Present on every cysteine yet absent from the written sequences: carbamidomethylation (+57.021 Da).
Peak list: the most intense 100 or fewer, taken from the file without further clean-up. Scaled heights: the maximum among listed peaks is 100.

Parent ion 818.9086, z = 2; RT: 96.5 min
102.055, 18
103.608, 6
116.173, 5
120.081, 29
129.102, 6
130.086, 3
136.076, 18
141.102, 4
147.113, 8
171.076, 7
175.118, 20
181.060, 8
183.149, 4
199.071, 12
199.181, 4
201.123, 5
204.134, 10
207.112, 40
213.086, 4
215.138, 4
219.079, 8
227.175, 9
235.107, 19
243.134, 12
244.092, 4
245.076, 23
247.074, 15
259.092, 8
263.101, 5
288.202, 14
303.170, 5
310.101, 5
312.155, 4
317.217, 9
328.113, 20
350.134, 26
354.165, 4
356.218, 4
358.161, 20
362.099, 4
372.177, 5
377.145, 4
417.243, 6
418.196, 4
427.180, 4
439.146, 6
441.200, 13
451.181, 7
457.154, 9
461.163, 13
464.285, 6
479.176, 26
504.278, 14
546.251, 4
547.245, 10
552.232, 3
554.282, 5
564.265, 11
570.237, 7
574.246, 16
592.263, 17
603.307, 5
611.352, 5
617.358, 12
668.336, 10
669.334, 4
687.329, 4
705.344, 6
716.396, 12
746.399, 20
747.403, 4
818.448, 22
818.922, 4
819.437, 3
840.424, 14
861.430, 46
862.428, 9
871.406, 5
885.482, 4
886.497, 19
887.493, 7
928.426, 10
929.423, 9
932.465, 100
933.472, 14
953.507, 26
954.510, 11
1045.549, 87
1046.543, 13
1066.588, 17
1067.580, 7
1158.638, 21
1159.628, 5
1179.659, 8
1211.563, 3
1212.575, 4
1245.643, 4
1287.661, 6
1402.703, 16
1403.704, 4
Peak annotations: y1 at 175.118; y2 at 288.202; y3 at 417.243; y4 at 504.278; y5 at 617.358; y6 at 746.399; y7 at 861.430; y8 at 932.465; y9 at 1045.549; y10 at 1158.638; y11 at 1287.661; y12 at 1402.703; b2 at 235.107; b3 at 350.134; b4 at 479.176; b5 at 592.263; b6 at 705.344; b4-H2O at 461.163; b5-H2O at 574.246; b6-H2O at 687.329; a2 at 207.112; a4 at 451.181; a5 at 564.265; int LL-CO at 199.181; int LS at 201.123; int EL-CO at 215.138; int LL at 227.175; int EL at 243.134; int DE at 245.076; int FD at 263.101; int ELL at 356.218; int DEL at 358.161; Imm-E at 102.055; Imm-F at 120.081; y6 M+1 at 747.403; y7 M+1 at 862.428; y8 M+1 at 933.472; y9 M+1 at 1046.543; y12 M+1 at 1403.704
Putative IDs:
- SFDELLADELSELR - 99%
Modified residues: none | Monoisotopic mass: 1635.7992 Da | Matched intensity: 60% | Backbone bonds with an ion: 12 of 13 | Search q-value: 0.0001 | Observed mass: 1635.803 Da | Order not fixed by the main ion series: S1-F2

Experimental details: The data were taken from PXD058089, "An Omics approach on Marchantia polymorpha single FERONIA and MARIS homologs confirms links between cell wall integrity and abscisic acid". The sample derives from Marchantia polymorpha. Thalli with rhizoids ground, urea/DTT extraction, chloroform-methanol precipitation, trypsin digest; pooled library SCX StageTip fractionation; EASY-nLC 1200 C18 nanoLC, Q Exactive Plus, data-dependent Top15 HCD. Experimental condition: run type: fraction series; material: thallus with rhizoids; pooled conditions: Tak-1, Tak-2, Mpfer-1, Mpmri-1; extract: strong cation exchange fractionation; fraction: SCX fraction 7. Proteolytic enzyme: trypsin. Data were collected with HCD fragmentation on Q Exactive Plus.